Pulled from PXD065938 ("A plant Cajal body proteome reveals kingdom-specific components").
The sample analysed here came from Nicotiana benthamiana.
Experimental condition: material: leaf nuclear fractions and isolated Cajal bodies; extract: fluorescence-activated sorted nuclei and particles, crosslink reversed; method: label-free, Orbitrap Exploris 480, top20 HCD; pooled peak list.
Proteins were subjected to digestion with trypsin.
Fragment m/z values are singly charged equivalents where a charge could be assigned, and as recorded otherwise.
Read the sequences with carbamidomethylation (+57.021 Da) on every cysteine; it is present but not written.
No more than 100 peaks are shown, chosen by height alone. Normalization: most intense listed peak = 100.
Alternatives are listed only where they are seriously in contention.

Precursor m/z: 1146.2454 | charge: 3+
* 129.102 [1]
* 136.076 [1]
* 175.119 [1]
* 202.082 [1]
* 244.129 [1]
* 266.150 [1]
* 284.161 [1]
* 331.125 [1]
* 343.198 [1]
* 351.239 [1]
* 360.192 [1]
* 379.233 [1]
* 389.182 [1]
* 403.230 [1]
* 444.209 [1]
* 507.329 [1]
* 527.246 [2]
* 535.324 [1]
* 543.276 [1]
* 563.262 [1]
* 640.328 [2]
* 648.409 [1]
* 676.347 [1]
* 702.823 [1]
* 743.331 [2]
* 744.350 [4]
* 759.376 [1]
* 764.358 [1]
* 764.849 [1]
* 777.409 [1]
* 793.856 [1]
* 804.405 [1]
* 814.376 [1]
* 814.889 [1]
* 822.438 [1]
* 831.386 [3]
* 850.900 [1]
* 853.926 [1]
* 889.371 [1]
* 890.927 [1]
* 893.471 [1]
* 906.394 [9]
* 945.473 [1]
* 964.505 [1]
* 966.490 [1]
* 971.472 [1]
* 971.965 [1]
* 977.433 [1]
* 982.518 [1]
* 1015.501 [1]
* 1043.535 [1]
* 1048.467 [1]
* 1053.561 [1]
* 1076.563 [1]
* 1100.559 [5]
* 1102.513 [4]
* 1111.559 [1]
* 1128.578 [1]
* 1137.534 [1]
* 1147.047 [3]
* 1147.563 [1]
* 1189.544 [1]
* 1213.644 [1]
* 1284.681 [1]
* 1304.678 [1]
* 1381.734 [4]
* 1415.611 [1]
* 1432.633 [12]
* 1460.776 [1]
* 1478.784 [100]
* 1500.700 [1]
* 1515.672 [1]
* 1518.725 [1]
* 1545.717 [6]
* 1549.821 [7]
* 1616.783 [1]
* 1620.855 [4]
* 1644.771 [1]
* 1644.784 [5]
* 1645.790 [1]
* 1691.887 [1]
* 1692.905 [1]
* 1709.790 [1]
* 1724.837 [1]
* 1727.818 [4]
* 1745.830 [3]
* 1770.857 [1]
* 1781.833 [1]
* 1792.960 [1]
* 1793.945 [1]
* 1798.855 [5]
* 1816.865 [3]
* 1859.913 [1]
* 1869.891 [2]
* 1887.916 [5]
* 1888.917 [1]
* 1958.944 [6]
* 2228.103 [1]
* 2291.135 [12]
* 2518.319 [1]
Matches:
#1 KADENGGAYPVSNELVTAAAPPALGVLSPEDIDR 99%
Modifications: none; Chemical formula: C149H238N40O53; Explained intensity: 83%; Backbone bonds with an ion: 21 of 33; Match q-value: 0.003; Neutral mass: 3435.714 Da; Stretches of unproven order: K1-E4, N5-A8, P10-V11, N13-E14, V26-L27, P29-D31, I32-D33
Labelled peaks: 136.076 (imm Y); 175.119 (y1); 202.082 (internal SN); 244.129 (internal TAA); 266.150 (internal APP); 284.161 (internal PVS); 331.125 (internal SNE); 343.198 (internal VTAA); 360.192 (internal YPV); 379.233 (internal PPAL); 389.182 (internal GAYP); 403.230 (y3); 444.209 (b4); 527.246 (internal PVSNE); 535.324 (internal PPALGV); 640.328 (internal PVSNEL); 743.331 (b8); 744.350 (y6); 764.358 (b15-H2O++); 764.849 (b15-NH3++); 814.376 (b16-NH3++); 831.386 (y7); 889.371 (b9-NH3); 906.394 (b9); 1043.535 (y9); 1100.559 (y10); 1102.513 (b11); 1189.544 (b12); 1213.644 (y11); 1284.681 (y12); 1381.734 (y13); 1415.611 (b14-NH3); 1432.633 (b14); 1460.776 (y14-H2O); 1478.784 (y14); 1545.717 (b15); 1549.821 (y15); 1616.783 (a16); 1620.855 (y16); 1644.784 (b16); 1645.790 (b16 isotope); 1691.887 (y17); 1727.818 (b17-H2O); 1745.830 (b17); 1798.855 (b18-H2O); 1816.865 (b18); 1859.913 (a19); 1869.891 (b19-H2O); 1887.916 (b19); 1888.917 (b19 isotope); 1958.944 (b20)